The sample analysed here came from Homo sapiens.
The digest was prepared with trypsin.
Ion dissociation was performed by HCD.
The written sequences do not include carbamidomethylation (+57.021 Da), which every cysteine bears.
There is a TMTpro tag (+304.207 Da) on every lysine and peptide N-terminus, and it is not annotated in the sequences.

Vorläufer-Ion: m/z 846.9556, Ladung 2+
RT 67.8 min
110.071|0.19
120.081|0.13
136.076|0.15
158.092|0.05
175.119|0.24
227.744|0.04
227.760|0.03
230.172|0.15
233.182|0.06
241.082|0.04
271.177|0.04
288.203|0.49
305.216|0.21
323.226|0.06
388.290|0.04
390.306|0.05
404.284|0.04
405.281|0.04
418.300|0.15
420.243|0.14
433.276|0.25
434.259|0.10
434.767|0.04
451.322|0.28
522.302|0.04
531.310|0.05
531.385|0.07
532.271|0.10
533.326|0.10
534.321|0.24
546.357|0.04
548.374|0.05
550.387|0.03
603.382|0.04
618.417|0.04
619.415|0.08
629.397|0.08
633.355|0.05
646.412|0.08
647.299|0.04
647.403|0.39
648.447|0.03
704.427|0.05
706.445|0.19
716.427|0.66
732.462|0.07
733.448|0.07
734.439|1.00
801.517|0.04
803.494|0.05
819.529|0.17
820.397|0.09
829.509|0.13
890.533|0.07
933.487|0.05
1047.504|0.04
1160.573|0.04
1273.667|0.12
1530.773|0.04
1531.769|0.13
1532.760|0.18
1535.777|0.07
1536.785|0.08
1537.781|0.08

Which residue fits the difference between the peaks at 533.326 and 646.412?
Here the gap is 113.086, a match for leucine or isoleucine (L/I) with its residue mass of 113.084.

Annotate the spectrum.
- y1, 175.119
- y2, 288.203
- y4, 532.271
- y5, 647.299
- y9, 1047.504
- y10, 1160.573
- y11, 1273.667
- b1, 420.243
- b2, 533.326
- b3, 646.412
- b4, 733.448
- y1-NH3, 158.092
- y2-NH3, 271.177
- a3, 618.417
- intact tag, 305.216

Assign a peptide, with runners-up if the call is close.
DIISIAEDEDLR (confidence 0.99)

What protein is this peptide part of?
X-ray repair cross-complementing protein 6 (XRCC6, P12956), residues 219 to 230.

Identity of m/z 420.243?
At m/z 420.243: b1, corresponding to the first residue (D), charge 1+.